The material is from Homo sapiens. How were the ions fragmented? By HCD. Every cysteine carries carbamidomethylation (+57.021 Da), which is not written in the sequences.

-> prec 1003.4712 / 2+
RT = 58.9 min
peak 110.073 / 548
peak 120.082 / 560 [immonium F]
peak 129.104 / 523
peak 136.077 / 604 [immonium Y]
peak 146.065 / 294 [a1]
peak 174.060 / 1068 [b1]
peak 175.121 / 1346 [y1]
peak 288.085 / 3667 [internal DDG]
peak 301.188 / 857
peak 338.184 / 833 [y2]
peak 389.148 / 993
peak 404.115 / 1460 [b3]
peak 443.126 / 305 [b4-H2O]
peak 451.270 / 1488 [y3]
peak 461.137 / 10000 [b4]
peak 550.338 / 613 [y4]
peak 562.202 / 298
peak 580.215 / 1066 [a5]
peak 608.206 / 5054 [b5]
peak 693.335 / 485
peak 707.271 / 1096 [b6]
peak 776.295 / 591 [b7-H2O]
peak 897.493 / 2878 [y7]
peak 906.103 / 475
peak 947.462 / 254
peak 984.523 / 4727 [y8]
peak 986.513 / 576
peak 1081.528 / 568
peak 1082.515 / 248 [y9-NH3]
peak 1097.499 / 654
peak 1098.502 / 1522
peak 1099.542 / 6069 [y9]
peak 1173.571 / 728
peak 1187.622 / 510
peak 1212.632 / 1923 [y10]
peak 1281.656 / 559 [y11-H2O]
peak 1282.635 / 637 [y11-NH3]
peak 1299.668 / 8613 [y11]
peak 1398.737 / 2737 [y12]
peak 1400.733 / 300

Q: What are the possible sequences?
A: (ac)-MDDGFVSLDSPSYVLYR, probability 0.99